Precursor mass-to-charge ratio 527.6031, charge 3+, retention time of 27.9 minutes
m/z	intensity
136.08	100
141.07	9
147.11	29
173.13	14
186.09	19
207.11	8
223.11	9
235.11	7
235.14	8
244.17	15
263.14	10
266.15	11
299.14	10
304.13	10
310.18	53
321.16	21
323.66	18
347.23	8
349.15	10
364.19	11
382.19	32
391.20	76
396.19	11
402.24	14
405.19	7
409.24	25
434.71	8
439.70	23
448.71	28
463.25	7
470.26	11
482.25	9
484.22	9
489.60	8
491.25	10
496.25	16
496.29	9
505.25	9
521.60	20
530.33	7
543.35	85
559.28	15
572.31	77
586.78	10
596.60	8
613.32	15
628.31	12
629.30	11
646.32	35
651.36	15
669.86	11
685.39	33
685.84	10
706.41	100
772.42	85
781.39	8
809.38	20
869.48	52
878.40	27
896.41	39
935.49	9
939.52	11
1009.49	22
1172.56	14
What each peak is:
| m/z | ion |
|---|---|
| 147.11 | y1 |
| 310.18 | y2 |
| 409.24 | y3 |
| 572.31 | y4 |
| 685.39 | y5 |
| 772.42 | y6 |
| 935.49 | y7 |
| 559.28 | b4 |
| 646.32 | b5 |
| 323.66 | b5²⁺ |
| 809.38 | b6 |
| 405.19 | b6²⁺ |
| 896.41 | b7 |
| 448.71 | b7²⁺ |
| 1009.49 | b8 |
| 505.25 | b8²⁺ |
| 1172.56 | b9 |
| 586.78 | b9²⁺ |
| 207.11 | b3-NH3²⁺ |
| 628.31 | b5-H2O |
| 396.19 | b6-H2O²⁺ |
| 878.40 | b7-H2O |
| 439.70 | b7-H2O²⁺ |
| 496.25 | b8-H2O²⁺ |
| 781.39 | a6 |
| 521.60 | parent-H2O³⁺ |
| 235.14 | YV-CO internal |
| 263.14 | YV internal |
| 364.19 | YSI internal |
| 463.25 | SIYV internal |
| 136.08 | immonium Y |
Plausible peptides:
- SRK[+58.0055]ESYSIYVYK (likely)

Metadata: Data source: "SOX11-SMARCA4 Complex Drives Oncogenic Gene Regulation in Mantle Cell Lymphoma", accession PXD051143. Sample species: Homo sapiens. Conditions of this sample: strain: JVM2; material: nuclear protein extract; genotype: BioID2-SOX11 fusion; treatment: doxycycline 0.1 ug/mL and biotin 50 uM; time: 24 h; extract: streptavidin pull-down of biotinylated proteins. The proteins underwent trypsin digestion. Note that the data were acquired on Orbitrap Fusion Lumos with HCD fragmentation.